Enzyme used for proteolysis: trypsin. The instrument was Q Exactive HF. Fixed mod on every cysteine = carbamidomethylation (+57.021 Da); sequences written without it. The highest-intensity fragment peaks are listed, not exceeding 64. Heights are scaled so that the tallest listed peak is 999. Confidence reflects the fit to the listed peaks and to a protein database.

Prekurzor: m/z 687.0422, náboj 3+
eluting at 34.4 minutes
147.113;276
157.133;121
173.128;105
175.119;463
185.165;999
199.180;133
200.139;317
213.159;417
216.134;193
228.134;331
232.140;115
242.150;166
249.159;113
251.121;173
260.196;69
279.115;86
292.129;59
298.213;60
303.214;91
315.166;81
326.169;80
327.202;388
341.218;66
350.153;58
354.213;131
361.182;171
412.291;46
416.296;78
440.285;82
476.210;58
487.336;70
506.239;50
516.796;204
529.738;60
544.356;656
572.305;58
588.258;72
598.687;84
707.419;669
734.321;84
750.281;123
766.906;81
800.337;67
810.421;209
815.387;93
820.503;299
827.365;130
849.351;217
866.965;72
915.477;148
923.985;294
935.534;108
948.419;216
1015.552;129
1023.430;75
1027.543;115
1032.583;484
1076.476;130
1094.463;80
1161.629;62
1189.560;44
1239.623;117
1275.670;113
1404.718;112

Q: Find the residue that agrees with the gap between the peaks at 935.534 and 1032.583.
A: Gap of 97.049 observed, consistent with residue mass 97.053 for proline (P).

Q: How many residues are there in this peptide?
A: 18 amino acid residues.

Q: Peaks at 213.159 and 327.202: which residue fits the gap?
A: Taking the difference yields 114.043, in agreement with asparagine (N), residue mass 114.043.

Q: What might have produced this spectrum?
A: VINLSKENEPDIYGAIKR (99%)

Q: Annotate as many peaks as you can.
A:
175.12 → y_1
185.17 → a_2
200.14 → y_3-NH3++
213.16 → b_2
216.13 → internal SK
228.13 → internal IN
242.15 → internal GAI
292.13 → internal YGA
303.21 → y_2
315.17 → internal NLS
326.17 → internal PDI
327.20 → b_3
341.22 → internal INL
354.21 → y_6++
412.29 → a_4
416.30 → y_3
440.29 → b_4
487.34 → y_4
516.80 → y_9++
544.36 → y_5
707.42 → y_6
766.91 → y_13++
810.42 → y_14++
820.50 → y_7
866.97 → y_15++
915.48 → y_16-NH3++
923.99 → y_16++
935.53 → y_8
1015.55 → y_9-NH3
1027.54 → b_9
1032.58 → y_9
1161.63 → y_10
1239.62 → b_11
1275.67 → y_11
1404.72 → y_12

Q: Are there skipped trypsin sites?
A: Yes; the enzyme missed 2, after K6 and K17.

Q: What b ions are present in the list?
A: b2, b3, b4, b9 and b11.